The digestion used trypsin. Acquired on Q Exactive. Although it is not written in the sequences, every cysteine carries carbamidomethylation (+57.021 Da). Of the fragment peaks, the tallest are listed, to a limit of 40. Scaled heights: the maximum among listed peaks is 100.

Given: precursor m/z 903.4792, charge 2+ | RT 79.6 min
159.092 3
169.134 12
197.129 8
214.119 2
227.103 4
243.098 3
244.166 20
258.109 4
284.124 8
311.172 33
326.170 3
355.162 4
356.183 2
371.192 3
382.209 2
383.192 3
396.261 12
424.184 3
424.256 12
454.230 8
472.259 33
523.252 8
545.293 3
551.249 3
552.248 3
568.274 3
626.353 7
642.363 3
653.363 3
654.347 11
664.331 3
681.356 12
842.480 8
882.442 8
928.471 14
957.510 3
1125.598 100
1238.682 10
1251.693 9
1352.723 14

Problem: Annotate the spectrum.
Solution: 244.166 is y2 +PK, 472.259 is y4 +PM, 642.363 is y6 +GL, 842.480 is y8 +VT, 957.510 is y9 +D, 1125.598 is y11 +PA, 1238.682 is y12 +I, 1352.723 is y13 +N, 258.109 is b3 +AGE, 355.162 is b4 +P, 454.230 is b5 +V, 568.274 is b6 +N, 681.356 is b7 +I, 551.249 is b6-NH3, 664.331 is b7-NH3, 653.363 is a7, 169.134 is internal PV-CO, 197.129 is internal PV, 214.119 is internal VN, 227.103 is internal EP, 284.124 is internal GEP, 311.172 is internal PVN, 326.170 is internal EPV, 383.192 is internal GEPV, 424.256 is internal PVNI

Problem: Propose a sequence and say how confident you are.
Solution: AGEPVNIPADVTGLPMPK
Reliability: very strong, 99%